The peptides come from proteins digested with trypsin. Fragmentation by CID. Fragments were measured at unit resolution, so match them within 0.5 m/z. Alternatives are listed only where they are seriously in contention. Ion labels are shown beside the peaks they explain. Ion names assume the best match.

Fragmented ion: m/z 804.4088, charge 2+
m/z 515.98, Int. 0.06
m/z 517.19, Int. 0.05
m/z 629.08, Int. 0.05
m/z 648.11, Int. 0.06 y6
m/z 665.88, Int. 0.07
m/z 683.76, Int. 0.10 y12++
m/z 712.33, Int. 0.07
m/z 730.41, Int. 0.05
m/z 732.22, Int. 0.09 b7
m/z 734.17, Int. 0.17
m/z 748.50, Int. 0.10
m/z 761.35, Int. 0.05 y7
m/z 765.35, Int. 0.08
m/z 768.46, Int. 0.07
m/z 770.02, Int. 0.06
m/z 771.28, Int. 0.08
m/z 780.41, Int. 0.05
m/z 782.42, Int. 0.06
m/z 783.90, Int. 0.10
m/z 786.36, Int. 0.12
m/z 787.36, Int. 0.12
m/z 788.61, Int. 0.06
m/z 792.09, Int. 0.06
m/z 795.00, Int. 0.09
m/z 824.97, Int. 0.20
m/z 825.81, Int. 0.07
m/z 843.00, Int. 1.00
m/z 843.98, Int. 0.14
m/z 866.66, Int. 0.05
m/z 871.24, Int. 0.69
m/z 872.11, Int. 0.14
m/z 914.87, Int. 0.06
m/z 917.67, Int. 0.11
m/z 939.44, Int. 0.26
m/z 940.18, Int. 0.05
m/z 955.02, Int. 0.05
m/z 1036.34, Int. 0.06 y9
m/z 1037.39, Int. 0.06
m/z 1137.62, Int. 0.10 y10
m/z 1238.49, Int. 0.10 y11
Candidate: AAVQTTC[Carbamidomethyl]DLMSLVAK
Match confidence: 90%
Explained intensity: 11%
Backbone bonds with an ion: 7 of 14
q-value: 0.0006
Residues whose order the peaks leave open: A1-V3, M10-K15